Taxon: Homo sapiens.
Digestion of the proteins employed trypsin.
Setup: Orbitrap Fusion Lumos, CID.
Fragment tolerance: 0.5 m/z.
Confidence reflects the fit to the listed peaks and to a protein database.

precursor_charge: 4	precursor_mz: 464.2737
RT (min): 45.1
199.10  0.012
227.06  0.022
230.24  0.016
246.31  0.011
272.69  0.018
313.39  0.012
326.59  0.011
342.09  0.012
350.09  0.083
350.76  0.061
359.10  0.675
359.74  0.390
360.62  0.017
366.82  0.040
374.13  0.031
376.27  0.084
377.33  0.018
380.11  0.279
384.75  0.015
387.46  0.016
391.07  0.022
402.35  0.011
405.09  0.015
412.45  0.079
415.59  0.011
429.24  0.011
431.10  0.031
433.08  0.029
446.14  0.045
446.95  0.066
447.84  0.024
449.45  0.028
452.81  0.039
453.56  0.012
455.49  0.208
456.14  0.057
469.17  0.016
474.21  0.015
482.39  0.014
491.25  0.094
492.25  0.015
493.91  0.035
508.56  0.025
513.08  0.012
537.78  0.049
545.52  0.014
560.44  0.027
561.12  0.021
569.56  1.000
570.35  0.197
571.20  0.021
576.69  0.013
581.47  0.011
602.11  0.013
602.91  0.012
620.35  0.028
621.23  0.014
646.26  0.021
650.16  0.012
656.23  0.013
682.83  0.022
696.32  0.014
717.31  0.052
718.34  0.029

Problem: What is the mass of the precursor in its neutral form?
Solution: Result 1853.066 Da; calc: (m/z − 1.00728) × 4.

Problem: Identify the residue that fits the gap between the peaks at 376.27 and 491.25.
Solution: They sit 114.98 apart, and that matches aspartate (D) (residue mass 115.03).

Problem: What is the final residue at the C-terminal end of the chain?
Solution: Lysine, K.

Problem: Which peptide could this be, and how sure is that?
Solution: LSHLLSEK[TMT6plex]PEDK[TMT6plex] (confidence 99%)

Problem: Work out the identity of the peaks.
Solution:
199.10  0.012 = unknown
227.06  0.022 = unknown
230.24  0.016 = unknown
246.31  0.011 = unknown
272.69  0.018 = unknown
313.39  0.012 = unknown
326.59  0.011 = unknown
342.09  0.012 = unknown
350.09  0.083 = unknown
350.76  0.061 = unknown
359.10  0.675 = y4++ or y1-NH3+
359.74  0.390 = unknown
360.62  0.017 = unknown
366.82  0.040 = unknown
374.13  0.031 = unknown
376.27  0.084 = y1+
377.33  0.018 = y1+ 13C
380.11  0.279 = b8+++
384.75  0.015 = unknown
387.46  0.016 = unknown
391.07  0.022 = unknown
402.35  0.011 = unknown
405.09  0.015 = unknown
412.45  0.079 = unknown
415.59  0.011 = unknown
429.24  0.011 = unknown
431.10  0.031 = unknown
433.08  0.029 = unknown
446.14  0.045 = unknown
446.95  0.066 = unknown
447.84  0.024 = unknown
449.45  0.028 = unknown
452.81  0.039 = unknown
453.56  0.012 = unknown
455.49  0.208 = b10+++
456.14  0.057 = unknown
469.17  0.016 = unknown
474.21  0.015 = unknown
482.39  0.014 = unknown
491.25  0.094 = y2+
492.25  0.015 = y2+ 13C
493.91  0.035 = unknown
508.56  0.025 = unknown
513.08  0.012 = unknown
537.78  0.049 = unknown
545.52  0.014 = unknown
560.44  0.027 = unknown
561.12  0.021 = unknown
569.56  1.000 = b8++
570.35  0.197 = unknown
571.20  0.021 = unknown
576.69  0.013 = unknown
581.47  0.011 = unknown
602.11  0.013 = unknown
602.91  0.012 = unknown
620.35  0.028 = y3+
621.23  0.014 = y3+ 13C
646.26  0.021 = unknown
650.16  0.012 = unknown
656.23  0.013 = unknown
682.83  0.022 = unknown
696.32  0.014 = unknown
717.31  0.052 = y4+
718.34  0.029 = y4+ 13C

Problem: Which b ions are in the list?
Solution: b8 and b10.

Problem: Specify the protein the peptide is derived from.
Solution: FAST kinase domain-containing protein 4 (TBRG4, Q969Z0), residues 107 to 118.

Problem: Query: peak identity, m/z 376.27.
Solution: The m/z 376.27 peak is y1+, meaning the last residue (K), charge 1+.

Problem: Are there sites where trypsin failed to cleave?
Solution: No site was missed.